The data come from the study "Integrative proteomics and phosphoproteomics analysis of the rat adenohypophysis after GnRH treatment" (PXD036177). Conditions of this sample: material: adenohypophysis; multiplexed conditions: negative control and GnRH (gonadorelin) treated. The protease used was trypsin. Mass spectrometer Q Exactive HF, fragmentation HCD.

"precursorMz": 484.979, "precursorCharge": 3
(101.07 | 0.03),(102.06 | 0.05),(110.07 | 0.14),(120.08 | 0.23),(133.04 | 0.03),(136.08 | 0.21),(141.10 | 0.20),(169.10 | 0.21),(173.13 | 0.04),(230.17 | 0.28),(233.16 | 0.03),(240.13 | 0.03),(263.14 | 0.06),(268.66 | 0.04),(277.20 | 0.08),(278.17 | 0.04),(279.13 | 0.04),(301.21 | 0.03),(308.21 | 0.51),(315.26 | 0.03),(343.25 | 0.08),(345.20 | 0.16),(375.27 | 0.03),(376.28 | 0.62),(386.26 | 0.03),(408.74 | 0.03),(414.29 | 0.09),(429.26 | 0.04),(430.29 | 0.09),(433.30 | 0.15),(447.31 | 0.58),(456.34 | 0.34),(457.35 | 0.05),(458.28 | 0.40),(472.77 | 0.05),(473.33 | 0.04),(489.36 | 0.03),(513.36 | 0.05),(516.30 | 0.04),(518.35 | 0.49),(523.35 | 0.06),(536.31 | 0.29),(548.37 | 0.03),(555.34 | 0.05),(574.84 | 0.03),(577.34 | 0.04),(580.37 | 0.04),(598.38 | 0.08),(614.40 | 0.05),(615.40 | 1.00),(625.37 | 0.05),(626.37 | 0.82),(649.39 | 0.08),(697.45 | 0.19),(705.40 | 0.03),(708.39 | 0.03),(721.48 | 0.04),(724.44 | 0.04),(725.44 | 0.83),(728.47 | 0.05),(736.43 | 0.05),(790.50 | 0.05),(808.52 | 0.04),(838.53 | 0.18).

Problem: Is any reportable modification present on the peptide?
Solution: Yep: a TMT 6/10/11-plex tag on the N-terminus and a TMT 6/10/11-plex tag on K10.

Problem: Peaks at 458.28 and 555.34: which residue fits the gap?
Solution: The spacing of 97.06 matches proline (P), whose residue mass is 97.05.

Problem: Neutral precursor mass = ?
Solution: The neutral mass is 1451.915 Da, from (m/z − 1.00728) × 3.

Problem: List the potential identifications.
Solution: [TMT6plex]-DIPAVLPAAK[TMT6plex]
Est. probability: 99%

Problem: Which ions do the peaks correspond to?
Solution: [(141.10, "internal PA-CO"), (169.10, "internal PA"), (230.17, "tag ion"), (240.13, "internal PAA"), (308.21, "y(4)++"), (345.20, "b(1)"), (376.28, "y(1)"), (430.29, "a(2)"), (447.31, "y(2)"), (458.28, "b(2)"), (518.35, "y(3)"), (555.34, "b(3)"), (598.38, "y(4)-NH3"), (615.40, "y(4)"), (626.37, "b(4)"), (697.45, "a(5)"), (725.44, "b(5)"), (838.53, "b(6)")]